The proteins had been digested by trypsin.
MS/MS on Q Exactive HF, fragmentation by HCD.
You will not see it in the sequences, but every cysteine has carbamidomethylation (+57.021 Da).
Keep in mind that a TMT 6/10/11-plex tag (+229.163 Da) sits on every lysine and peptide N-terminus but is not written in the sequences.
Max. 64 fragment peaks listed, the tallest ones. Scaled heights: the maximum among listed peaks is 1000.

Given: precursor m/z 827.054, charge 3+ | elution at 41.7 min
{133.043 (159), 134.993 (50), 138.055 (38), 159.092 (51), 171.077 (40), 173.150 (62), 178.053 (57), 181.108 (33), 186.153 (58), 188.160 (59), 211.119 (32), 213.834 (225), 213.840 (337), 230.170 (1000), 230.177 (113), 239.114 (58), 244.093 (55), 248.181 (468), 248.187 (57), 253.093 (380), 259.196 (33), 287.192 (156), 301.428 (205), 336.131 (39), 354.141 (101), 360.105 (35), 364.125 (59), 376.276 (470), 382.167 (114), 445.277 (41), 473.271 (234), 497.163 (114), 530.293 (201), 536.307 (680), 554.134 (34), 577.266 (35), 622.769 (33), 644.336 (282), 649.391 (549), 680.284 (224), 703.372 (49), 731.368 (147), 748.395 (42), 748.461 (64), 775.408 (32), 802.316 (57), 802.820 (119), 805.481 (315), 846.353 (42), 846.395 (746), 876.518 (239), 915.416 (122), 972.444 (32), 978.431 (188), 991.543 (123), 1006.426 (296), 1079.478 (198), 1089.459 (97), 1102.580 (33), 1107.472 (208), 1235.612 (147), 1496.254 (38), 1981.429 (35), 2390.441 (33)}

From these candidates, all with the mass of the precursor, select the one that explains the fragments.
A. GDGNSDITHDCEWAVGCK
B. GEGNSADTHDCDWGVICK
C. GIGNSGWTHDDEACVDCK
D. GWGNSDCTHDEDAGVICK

Answer D: GWGNSDCTHDEDAGVICK.

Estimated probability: 0.99
Fragment assignments: 133.04: imm C(cam), 159.09: imm W, 211.12: int(TH-CO), 230.17: cleaved tag, 239.11: int(TH), 244.09: int(DAG), 253.09: int(HD), 259.20: a_1, 287.19: b_1, 336.13: int(THD-H2O), 354.14: int(THD), 360.11: int(DED), 376.28: y_1, 445.28: a_2, 473.27: b_2, 497.16: int(HDED), 530.29: b_3, 536.31: y_2, 622.77: b_9 2+, 644.34: b_4, 649.39: y_3, 680.28: b_10 2+, 703.37: a_5, 731.37: b_5, 748.46: y_4, 802.32: b_12 2+, 805.48: y_5, 846.40: b_6, 876.52: y_6, 978.43: a_7, 991.54: y_7, 1006.43: b_7, 1079.48: a_8, 1089.46: b_8-H2O, 1102.58: y_8-H2O, 1107.47: b_8, 1235.61: y_9